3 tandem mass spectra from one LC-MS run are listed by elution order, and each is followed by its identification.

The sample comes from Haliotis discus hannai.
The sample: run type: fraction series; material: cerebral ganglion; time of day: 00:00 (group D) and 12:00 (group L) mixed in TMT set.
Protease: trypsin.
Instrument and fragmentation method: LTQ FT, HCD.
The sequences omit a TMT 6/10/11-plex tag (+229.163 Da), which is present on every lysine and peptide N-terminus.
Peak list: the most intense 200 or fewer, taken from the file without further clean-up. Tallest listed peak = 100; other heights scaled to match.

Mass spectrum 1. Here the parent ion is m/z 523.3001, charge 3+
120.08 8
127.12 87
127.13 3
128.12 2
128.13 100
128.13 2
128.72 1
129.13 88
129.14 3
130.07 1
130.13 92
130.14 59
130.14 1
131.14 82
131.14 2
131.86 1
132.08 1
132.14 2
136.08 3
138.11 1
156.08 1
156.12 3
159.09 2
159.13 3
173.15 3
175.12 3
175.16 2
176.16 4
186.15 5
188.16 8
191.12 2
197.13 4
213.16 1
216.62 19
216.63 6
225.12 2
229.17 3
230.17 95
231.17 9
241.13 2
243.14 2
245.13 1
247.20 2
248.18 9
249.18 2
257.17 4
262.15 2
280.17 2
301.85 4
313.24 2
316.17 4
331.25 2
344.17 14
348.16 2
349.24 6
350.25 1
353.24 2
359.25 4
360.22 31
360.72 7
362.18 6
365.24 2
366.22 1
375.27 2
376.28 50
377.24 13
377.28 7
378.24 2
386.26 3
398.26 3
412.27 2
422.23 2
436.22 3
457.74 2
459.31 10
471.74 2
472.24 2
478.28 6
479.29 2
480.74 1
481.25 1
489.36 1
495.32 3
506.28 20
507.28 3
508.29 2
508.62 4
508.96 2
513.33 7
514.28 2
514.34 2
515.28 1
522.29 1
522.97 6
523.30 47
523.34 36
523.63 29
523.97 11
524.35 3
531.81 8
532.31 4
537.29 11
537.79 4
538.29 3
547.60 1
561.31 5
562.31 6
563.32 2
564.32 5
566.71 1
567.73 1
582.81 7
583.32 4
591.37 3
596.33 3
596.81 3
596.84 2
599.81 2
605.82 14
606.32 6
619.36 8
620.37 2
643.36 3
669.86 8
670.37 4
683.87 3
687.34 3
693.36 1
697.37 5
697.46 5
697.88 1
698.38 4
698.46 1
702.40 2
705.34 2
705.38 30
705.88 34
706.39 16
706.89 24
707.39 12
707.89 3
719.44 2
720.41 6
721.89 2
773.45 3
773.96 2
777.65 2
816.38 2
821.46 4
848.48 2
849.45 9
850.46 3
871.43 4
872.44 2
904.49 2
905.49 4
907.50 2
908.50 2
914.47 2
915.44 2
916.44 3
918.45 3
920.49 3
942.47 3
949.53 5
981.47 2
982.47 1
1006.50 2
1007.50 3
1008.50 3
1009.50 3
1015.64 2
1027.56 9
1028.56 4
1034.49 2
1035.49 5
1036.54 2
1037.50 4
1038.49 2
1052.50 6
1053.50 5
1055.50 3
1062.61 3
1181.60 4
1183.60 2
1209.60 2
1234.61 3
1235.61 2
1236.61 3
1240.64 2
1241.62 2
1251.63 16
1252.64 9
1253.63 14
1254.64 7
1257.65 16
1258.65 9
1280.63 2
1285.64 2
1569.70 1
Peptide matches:
1) FEITEALHK and a sodium ion in place of a proton (+21.982 Da), position not fixed by the fragments: 0.90
Source protein: Hemocyanin type 1 (A0A7R6RYX0) | Neutral mass: 1566.878 Da
Annotated peaks: 376.28 y1, 513.33 y2, 257.17 y2²⁺, 697.46 y4, 848.48 y5, 949.53 y6, 1062.61 y7, 531.81 y7²⁺, 596.33 y8²⁺, 377.24 b1, 506.28 b2, 619.36 b3, 720.41 b4, 871.43 b5, 942.47 b6, 596.81 b8²⁺, 359.25 y1-NH3, 495.32 y2-H2O, 702.40 b4-H2O, 349.24 a1, 478.28 a2, 591.37 a3, 914.47 a6, 523.30 prec³⁺, 120.08 immonium F, 230.17 intact tag, 127.12 tag reporter, 127.13 tag reporter, 128.12 tag reporter, 128.13 tag reporter, 128.13 tag reporter, 129.13 tag reporter, 129.14 tag reporter, 130.13 tag reporter, 130.14 tag reporter, 130.14 tag reporter, 131.14 tag reporter, 131.14 tag reporter, 231.17 intact tag 13C, 350.25 a1 13C, 377.28 y1 13C, 378.24 b1 13C, 479.29 a2 13C, 507.28 b2 13C, 508.29 b2 13C2, 514.34 y2 13C, 523.63 prec³⁺ 13C, 523.97 prec³⁺ 13C2, 532.31 y7²⁺ 13C, 620.37 b3 13C, 698.46 y4 13C, 872.44 b5 13C

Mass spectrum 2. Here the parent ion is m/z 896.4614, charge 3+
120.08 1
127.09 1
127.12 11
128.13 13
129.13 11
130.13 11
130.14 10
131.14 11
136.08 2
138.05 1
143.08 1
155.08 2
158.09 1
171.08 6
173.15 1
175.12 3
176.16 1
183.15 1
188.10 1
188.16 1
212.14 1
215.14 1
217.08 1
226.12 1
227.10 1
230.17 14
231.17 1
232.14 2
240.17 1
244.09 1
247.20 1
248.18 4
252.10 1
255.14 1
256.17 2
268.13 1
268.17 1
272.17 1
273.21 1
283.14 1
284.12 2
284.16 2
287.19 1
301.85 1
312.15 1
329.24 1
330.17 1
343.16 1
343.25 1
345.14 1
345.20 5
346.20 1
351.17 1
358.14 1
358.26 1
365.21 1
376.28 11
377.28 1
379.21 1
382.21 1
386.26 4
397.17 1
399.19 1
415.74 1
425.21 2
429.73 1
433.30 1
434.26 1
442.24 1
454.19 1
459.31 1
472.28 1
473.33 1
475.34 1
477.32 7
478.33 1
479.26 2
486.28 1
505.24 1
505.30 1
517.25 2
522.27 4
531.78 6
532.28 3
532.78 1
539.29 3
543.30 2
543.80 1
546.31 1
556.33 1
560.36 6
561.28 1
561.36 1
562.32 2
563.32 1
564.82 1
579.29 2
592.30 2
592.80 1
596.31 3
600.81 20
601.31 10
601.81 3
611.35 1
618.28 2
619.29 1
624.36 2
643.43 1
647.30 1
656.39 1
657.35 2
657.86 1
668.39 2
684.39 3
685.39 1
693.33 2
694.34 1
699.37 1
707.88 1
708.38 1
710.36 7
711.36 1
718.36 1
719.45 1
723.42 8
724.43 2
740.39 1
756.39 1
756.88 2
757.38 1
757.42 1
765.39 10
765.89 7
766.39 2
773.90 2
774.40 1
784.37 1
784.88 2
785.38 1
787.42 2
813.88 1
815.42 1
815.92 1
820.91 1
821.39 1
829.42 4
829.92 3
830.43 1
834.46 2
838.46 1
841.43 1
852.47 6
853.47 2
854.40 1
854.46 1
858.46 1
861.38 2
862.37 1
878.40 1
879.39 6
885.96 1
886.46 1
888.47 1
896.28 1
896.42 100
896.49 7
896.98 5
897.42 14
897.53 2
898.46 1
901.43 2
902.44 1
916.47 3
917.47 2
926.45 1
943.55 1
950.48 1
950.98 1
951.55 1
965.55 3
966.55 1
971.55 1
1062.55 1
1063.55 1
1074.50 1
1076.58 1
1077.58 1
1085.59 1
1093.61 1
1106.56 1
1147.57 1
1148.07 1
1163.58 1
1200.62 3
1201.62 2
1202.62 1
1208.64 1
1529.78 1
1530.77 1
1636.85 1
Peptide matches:
1) RNQETINDLTDQLEYM[Oxidation]TK at M+1: 0.99
Source protein: Paramyosin (A0A286QYA2) | Neutral mass: 2686.362 Da (M+1 peak) | Stretches of unproven order: R1-E4
Annotated peaks: 376.28 y1, 477.32 y2, 624.36 y3, 787.42 y4, 916.47 y5, 757.42 b4, 379.21 b4²⁺, 858.46 b5, 429.73 b5²⁺, 971.55 b6, 486.28 b6²⁺, 1085.59 b7, 543.30 b7²⁺, 1200.62 b8, 600.81 b8²⁺, 657.35 b9²⁺, 707.88 b10²⁺, 1529.78 b11, 765.39 b11²⁺, 829.42 b12²⁺, 885.96 b13²⁺, 950.48 b14²⁺, 358.26 y1-H2O, 459.31 y2-H2O, 560.36 y3-CH4SO, 723.42 y4-CH4SO, 852.47 y5-CH4SO, 898.46 y5-H2O, 965.55 y6-CH4SO, 1093.61 y7-CH4SO, 1208.64 y8-CH4SO, 611.35 b3-NH3, 740.39 b4-NH3, 841.43 b5-NH3, 592.30 b8-NH3²⁺, 756.39 b11-H2O²⁺, 756.88 b11-NH3²⁺, 820.91 b12-NH3²⁺, 943.55 a6, 312.15 int(DLT-H2O), 330.17 int(DLT), 343.16 int(IND), 345.14 int(TDQ), 136.08 immonium Y, 230.17 intact tag, 127.12 tag reporter, 128.13 tag reporter, 129.13 tag reporter, 130.13 tag reporter, 130.14 tag reporter, 131.14 tag reporter, 231.17 intact tag 13C, 377.28 y1 13C, 478.33 y2 13C, 543.80 b7²⁺ 13C, 561.36 y3-CH4SO 13C, 592.80 b8-NH3²⁺ 13C, 601.31 b8²⁺ 13C, 601.81 b8²⁺ 13C2, 657.86 b9²⁺ 13C, 708.38 b10²⁺ 13C, 724.43 y4-CH4SO 13C, 757.38 b11-NH3²⁺ 13C, 765.89 b11²⁺ 13C, 766.39 b11²⁺ 13C2, 829.92 b12²⁺ 13C, 830.43 b12²⁺ 13C2, 853.47 y5-CH4SO 13C, 886.46 b13²⁺ 13C, 917.47 y5 13C, 950.98 b14²⁺ 13C, 966.55 y6-CH4SO 13C, 1201.62 b8 13C, 1202.62 b8 13C2, 1530.77 b11 13C

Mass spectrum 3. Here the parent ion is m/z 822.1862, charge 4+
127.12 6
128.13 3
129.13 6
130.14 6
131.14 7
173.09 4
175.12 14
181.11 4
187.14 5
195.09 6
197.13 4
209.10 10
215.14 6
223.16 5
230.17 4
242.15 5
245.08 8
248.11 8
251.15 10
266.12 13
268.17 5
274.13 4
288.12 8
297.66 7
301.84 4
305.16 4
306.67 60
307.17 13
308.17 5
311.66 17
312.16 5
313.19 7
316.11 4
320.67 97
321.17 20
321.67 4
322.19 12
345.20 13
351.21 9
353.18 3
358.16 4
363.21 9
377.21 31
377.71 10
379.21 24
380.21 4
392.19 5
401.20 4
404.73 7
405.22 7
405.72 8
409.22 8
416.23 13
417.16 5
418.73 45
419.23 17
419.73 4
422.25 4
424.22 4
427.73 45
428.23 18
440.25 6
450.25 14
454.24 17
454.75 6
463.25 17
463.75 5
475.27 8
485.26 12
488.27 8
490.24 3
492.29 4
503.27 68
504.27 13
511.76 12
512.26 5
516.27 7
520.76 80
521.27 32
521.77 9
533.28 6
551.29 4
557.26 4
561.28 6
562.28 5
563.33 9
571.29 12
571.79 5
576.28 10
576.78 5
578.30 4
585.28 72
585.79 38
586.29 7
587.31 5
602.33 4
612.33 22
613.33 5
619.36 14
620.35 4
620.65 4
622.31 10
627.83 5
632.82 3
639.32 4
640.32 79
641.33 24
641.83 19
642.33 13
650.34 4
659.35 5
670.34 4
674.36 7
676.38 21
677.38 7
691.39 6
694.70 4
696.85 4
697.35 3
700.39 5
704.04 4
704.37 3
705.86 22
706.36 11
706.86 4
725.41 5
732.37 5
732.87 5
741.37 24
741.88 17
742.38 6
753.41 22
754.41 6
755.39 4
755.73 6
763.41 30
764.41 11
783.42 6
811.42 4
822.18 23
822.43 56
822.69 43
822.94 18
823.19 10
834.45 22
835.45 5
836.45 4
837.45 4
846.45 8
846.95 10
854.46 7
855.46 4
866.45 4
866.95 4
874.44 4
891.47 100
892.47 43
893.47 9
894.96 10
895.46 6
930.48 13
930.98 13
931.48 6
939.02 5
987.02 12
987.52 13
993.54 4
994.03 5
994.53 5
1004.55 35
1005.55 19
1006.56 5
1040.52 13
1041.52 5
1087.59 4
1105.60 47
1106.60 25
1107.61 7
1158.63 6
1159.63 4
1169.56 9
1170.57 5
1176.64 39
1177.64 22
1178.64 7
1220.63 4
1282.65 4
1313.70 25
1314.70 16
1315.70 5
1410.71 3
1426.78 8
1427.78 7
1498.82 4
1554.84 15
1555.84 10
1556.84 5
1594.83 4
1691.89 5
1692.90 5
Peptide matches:
1) DASHLTADEIQALHGALHAVIGASGPLSFR at M+2: 0.90
Source protein: Hemocyanin type 1 (A0A7R6RYX0) | Neutral mass: 3284.716 Da (M+2 peak) | Stretches of unproven order: A19-V20, P26-L27
Annotated peaks: 175.12 y1, 322.19 y2, 409.22 y3, 619.36 y5, 676.38 y6, 763.41 y7, 834.45 y8, 891.47 y9, 1004.55 y10, 345.20 b1, 416.23 b2, 503.27 b3, 640.32 b4, 320.67 b4²⁺, 753.41 b5, 377.21 b5²⁺, 854.46 b6, 427.73 b6²⁺, 463.25 b7²⁺, 1040.52 b8, 520.76 b8²⁺, 1169.56 b9, 585.28 b9²⁺, 1282.65 b10, 1410.71 b11, 705.86 b11²⁺, 741.37 b12²⁺, 1594.83 b13, 866.45 b14²⁺, 894.96 b15²⁺, 930.48 b16²⁺, 620.65 b16³⁺, 987.02 b17²⁺, 704.04 b18³⁺, 305.16 y2-NH3, 392.19 y3-NH3, 602.33 y5-NH3, 659.35 y6-NH3, 874.44 y9-NH3, 1313.70 y26-H2O²⁺, 485.26 b3-H2O, 622.31 b4-H2O, 311.66 b4-H2O²⁺, 418.73 b6-H2O²⁺, 454.24 b7-H2O²⁺, 511.76 b8-H2O²⁺, 576.28 b9-H2O²⁺, 632.82 b10-H2O²⁺, 696.85 b11-H2O²⁺, 732.37 b12-H2O²⁺, 475.27 a3, 612.33 a4, 725.41 a5, 173.09 int(TA), 181.11 int(HA-CO), 187.14 int(LT-CO), 195.09 int(HG), 197.13 int(LT-H2O), 209.10 int(HA), 215.14 int(LT), 223.16 int(HL-CO), 242.15 int(IQ), 245.08 int(DE), 251.15 int(HL), 266.12 int(HGA), 268.17 int(GPL), 288.12 int(TAD), 308.17 int(LHG), 313.19 int(IQA), 316.11 int(ADE), 358.16 int(DEI), 379.21 int(ALHG), 401.20 int(LTAD), 417.16 int(TADE), 450.25 int(QALH), 230.17 intact tag, 127.12 tag reporter, 128.13 tag reporter, 129.13 tag reporter, 130.14 tag reporter, 131.14 tag reporter, 312.16 b4-H2O²⁺ 13C, 321.17 b4²⁺ 13C, 321.67 b4²⁺ 13C2, 377.71 b5²⁺ 13C, 380.21 int(ALHG) 13C, 419.23 b6-H2O²⁺ 13C, 419.73 b6-H2O²⁺ 13C2, 428.23 b6²⁺ 13C, 454.75 b7-H2O²⁺ 13C, 463.75 b7²⁺ 13C, 504.27 b3 13C, 512.26 b8-H2O²⁺ 13C, 521.27 b8²⁺ 13C, 521.77 b8²⁺ 13C2, 576.78 b9-H2O²⁺ 13C, 585.79 b9²⁺ 13C, 586.29 b9²⁺ 13C2, 613.33 a4 13C, 620.35 y5 13C, 641.33 b4 13C, 642.33 b4 13C2, 677.38 y6 13C, 697.35 b11-H2O²⁺ 13C, 704.37 b18³⁺ 13C, 706.36 b11²⁺ 13C, 706.86 b11²⁺ 13C2, 732.87 b12-H2O²⁺ 13C, 741.88 b12²⁺ 13C, 742.38 b12²⁺ 13C2, 754.41 b5 13C, 764.41 y7 13C, 835.45 y8 13C, 836.45 y8 13C2, 837.45 y8 13C3, 855.46 b6 13C, 866.95 b14²⁺ 13C, 892.47 y9 13C, 893.47 y9 13C2, 895.46 b15²⁺ 13C, 930.98 b16²⁺ 13C, 931.48 b16²⁺ 13C2, 987.52 b17²⁺ 13C, 1005.55 y10 13C, 1006.56 y10 13C2, 1041.52 b8 13C, 1170.57 b9 13C